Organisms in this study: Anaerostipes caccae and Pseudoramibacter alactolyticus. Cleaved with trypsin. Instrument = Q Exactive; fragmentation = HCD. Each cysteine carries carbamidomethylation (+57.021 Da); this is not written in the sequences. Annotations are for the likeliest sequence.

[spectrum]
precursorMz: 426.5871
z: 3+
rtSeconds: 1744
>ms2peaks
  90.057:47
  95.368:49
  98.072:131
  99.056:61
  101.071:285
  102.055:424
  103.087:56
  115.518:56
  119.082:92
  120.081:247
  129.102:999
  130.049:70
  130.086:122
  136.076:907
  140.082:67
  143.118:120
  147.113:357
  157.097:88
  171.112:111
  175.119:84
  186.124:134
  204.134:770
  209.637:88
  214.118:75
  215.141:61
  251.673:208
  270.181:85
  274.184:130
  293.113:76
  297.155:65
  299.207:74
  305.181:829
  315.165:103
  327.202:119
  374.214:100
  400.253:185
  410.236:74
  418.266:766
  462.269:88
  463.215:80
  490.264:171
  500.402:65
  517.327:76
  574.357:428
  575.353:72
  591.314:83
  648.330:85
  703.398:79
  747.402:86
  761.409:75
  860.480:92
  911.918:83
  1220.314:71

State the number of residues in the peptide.
Number of residues: 12.

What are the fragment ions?
129.102: y1-H2O+
136.076: imm(Y)
305.181: y3+
204.134: y2+
418.266: y4+
574.357: y6+
102.055: imm(E)
147.113: y1+
400.253: y4-H2O+
186.124: y2-H2O+
130.086: y1-NH3+
143.118: int(GL-CO)
171.112: int(GL)
860.480: b8+
462.269: int(KGLY)
157.097: int(GV)
209.637: y4++
270.181: int(GVL)
463.215: int(GLYE)
703.398: y7+
293.113: int(YE)
517.327: y5+
761.409: b7+
299.207: b3+
575.353: b5+

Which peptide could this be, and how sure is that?
#1 IKGLYEGVLTGK: 99%

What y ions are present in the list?
y1, y2, y3, y4, y5, y6 and y7.

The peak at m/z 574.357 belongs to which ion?
What appears at m/z 574.357 is y6+, namely the last 6 residues (GVLTGK), charge 1+.

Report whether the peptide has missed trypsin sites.
1 altogether: after K2.

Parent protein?
Glutamate dehydrogenase (HMP0721_0785, E6MFM4, Pseudoramibacter alactolyticus), residues 184 to 195.